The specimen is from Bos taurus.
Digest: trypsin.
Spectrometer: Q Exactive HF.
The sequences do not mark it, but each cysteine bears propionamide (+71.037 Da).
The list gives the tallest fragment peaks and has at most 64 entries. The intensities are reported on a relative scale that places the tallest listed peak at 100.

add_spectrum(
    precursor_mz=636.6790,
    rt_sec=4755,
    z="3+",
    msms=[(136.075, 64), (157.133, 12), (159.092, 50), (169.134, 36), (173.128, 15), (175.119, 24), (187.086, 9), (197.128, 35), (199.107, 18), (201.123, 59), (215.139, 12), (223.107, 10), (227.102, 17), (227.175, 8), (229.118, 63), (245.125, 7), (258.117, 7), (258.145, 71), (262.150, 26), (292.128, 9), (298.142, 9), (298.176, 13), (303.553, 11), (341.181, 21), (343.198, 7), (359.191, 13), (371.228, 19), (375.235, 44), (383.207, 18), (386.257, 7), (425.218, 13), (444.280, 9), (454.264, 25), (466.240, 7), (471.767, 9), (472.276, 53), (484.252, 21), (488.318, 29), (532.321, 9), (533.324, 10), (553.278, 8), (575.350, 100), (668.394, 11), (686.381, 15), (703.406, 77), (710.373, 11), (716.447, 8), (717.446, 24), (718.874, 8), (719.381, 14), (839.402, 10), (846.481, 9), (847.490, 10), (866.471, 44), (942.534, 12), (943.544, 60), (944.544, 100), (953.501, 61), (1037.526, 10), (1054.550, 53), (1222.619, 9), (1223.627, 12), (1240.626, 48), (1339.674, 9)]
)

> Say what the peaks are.
175.119 [y1]; 262.150 [y2]; 375.235 [y3]; 488.318 [y4]; 575.350 [y5]; 703.406 [y6]; 866.471 [y7]; 953.501 [y8]; 1054.550 [y9]; 1240.626 [y10]; 718.874 [y12^2+]; 258.145 [b3]; 371.228 [b4]; 472.276 [b5]; 668.394 [b7]; 245.125 [y2-NH3]; 686.381 [y6-NH3]; 343.198 [y6-H2O^2+]; 1037.526 [y9-NH3]; 1222.619 [y10-H2O]; 710.373 [y12-NH3^2+]; 454.264 [b5-H2O]; 444.280 [a5]; 169.134 [internal-PV-CO]; 173.128 [internal-SI-CO]; 197.128 [internal-PV]; 199.107 [internal-TP]; 201.123 [internal-SI]; 215.139 [internal-LT]; 227.175 [internal-LL]; 292.128 [internal-YQ]; 298.176 [internal-TPV]; 383.207 [internal-PVW]; 484.252 [internal-TPVW]; 136.075 [Imm-Y]; 159.092 [Imm-W]; 719.381 [y12^2+ isotope]; 1223.627 [y10-H2O isotope]

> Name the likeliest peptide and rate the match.
SGLLTPVWTSYQSILSR
Reliability: 99%
Lower-ranked matches: none close

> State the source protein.
Fucose mutarotase (FUOM, Q0P563), residues 88 to 104.